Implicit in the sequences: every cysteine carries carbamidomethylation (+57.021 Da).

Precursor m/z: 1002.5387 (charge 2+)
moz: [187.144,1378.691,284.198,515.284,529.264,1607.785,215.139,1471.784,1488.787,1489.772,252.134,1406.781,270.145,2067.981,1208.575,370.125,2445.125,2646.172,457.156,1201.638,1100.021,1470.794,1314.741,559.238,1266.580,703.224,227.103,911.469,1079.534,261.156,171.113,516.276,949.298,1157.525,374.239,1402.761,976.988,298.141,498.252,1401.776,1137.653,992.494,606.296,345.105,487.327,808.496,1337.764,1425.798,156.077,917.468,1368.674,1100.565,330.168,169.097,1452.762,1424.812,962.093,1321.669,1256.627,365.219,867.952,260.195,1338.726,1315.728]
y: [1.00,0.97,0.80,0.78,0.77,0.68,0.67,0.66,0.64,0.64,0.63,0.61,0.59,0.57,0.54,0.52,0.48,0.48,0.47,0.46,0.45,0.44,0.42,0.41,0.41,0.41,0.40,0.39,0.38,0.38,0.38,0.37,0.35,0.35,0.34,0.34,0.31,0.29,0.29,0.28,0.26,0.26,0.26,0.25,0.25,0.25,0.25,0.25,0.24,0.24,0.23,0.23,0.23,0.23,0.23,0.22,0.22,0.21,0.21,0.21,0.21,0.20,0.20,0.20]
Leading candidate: AVLLTQGLESNDFEILNK (99%)
Mods: none
Formula: C89H146N22O30
Calculated mass: 2003.0575 Da
Precursor error: +2.7 ppm
Share of listed intensity explained: 22%
Bond coverage: 11 of 17
Protein match: WD repeat-containing protein 43 (Wdr43, Q6ZQL4)
Organism: Mus musculus
Precursor neutral mass: 2003.063 Da
Specificity: one end was not made by the enzyme
Peak labels: 261.156 [y2], 374.239 [y3], 487.327 [y4], 992.494 [y8], 1079.534 [y9], 1208.575 [y10], 1321.669 [y11], 1378.691 [y12], 1607.785 [y14], 917.468 [y16²⁺], 171.113 [b2], 284.198 [b3], 330.168 [internal-LES]

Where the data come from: Sample organism: Mus musculus. The sample: strain: EGFP-SSC cell line; material: spermatogonial stem cell lysate; treatment: H3S10ph peptide bait; time: 48 h differentiation co-culture; extract: biotin-streptavidin peptide pull-down, on-bead digest. Digestion of the proteins employed trypsin. The measurements were made on Orbitrap Fusion Lumos. The peak lists were processed by MaxQuant, which moves fragments of known charge to their 1+ m/z.